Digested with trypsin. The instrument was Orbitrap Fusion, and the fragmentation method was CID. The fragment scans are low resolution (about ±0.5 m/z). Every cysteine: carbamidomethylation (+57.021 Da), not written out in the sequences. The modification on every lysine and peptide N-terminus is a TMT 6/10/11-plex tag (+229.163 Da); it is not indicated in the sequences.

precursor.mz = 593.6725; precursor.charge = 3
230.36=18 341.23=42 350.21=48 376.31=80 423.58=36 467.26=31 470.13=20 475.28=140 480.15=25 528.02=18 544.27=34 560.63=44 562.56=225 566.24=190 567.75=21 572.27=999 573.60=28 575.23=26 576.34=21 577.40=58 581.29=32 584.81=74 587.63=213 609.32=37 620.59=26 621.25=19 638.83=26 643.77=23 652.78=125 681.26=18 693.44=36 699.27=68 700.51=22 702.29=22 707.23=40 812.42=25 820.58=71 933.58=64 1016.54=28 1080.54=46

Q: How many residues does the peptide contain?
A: A total of 10 residues.

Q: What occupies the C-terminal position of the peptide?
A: K = lysine.

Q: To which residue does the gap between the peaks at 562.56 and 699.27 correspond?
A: The gap amounts to 136.71; the matching residue is histidine (H) at residue mass 137.06.

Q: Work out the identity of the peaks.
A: 376.31 (y1 +K) | 475.28 (y2 +V) | 562.56 (y3 +S) | 699.27 (y4 +H) | 350.21 (y4 2+) | 480.15 (y6 2+ +LM[Oxidation]) | 707.23 (b3 +WQY) | 820.58 (b4 +L) | 933.58 (b5 +L) | 467.26 (b5 2+) | 1080.54 (b6 +M[Oxidation]) | 652.78 (b8 2+ +HS) | 702.29 (b9 2+ +V) | 587.63 (p-H2O 3+)

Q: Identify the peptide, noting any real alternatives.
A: WQYLLM[Oxidation]HSVK [99%]

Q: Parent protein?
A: Cullin-associated NEDD8-dissociated protein 1 (PAPYR_1660, A0ABQ8UUC3), residues 969 to 978.

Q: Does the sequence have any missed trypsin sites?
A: Missed cleavages: none.

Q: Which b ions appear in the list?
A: b3, b4, b5, b6, b8 and b9.

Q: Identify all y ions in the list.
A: y1, y2, y3, y4 and y6.